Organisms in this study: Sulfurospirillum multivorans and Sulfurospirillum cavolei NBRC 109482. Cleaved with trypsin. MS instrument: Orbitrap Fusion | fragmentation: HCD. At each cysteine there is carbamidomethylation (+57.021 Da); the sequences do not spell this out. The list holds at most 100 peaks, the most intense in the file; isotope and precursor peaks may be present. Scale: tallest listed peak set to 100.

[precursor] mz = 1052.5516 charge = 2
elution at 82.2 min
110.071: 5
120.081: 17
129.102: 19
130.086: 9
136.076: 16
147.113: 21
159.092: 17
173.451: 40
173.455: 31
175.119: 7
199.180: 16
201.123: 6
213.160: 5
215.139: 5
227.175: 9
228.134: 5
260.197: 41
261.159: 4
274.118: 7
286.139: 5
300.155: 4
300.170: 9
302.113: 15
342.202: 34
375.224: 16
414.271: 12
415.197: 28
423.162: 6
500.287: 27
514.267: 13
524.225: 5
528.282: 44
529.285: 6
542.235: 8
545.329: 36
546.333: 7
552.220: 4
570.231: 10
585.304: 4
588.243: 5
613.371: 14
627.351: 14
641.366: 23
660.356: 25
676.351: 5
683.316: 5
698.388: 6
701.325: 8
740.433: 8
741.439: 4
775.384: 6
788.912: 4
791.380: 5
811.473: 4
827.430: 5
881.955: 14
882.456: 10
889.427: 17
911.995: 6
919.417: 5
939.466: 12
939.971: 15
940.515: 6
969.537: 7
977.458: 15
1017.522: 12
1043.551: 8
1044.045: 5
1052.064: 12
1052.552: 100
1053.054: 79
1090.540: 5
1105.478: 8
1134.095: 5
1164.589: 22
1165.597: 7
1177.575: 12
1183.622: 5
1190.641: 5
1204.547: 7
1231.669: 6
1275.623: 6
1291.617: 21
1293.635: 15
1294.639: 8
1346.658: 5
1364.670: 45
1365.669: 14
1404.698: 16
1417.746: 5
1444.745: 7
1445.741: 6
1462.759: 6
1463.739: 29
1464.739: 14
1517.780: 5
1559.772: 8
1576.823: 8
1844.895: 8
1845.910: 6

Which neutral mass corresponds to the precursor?
2103.089 Da. Working: subtract the proton mass 1.00728 from the m/z, then multiply by 2.

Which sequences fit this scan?
LIDWLVAEFKNDN[+0.9840]GIDLK 99%

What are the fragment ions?
120.081 is F immonium | 129.102 is y1-H2O | 130.086 is y1-NH3 | 147.113 is y1 | 159.092 is W immonium | 199.180 is a2 | 213.160 is internal LV | 227.175 is b2 | 260.197 is y2 | 274.118 is internal DW-CO | 286.139 is internal N[+0.9840]GI | 300.155 is internal VAE | 300.170 is internal WL | 302.113 is internal DW | 342.202 is b3 | 375.224 is y3 | 415.197 is internal IDW | 500.287 is a4 | 514.267 is internal DWLV | 528.282 is b4 | 529.285 is b4 13C | 545.329 is y5 | 546.333 is y5 13C | 613.371 is a5 | 641.366 is b5 | 660.356 is y6 | 740.433 is b6 | 741.439 is b6 13C | 775.384 is y7 | 788.912 is y14++ | 811.473 is b7 | 881.955 is y15++ | 882.456 is y15++ 13C | 889.427 is y8 | 939.466 is y16++ | 939.971 is y16++ 13C | 940.515 is b8 | 1017.522 is y9 | 1043.551 is precursor-H2O++ | 1044.045 is precursor-H2O++ 13C | 1052.552 is precursor++ | 1053.054 is precursor++ 13C | 1164.589 is y10 | 1165.597 is y10 13C | 1275.623 is y11-H2O | 1293.635 is y11 | 1294.639 is y11 13C | 1346.658 is y12-H2O | 1364.670 is y12 | 1365.669 is y12 13C | 1444.745 is b12 | 1445.741 is b12 13C | 1463.739 is y13 | 1464.739 is y13 13C | 1559.772 is b13 | 1576.823 is y14 | 1844.895 is b16 | 1845.910 is b16 13C

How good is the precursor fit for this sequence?
The theoretical value, m/z 1052.5517, yields a relative error of -0.1 ppm.

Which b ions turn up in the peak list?
b2, b3, b4, b5, b6, b7, b8, b12, b13 and b16.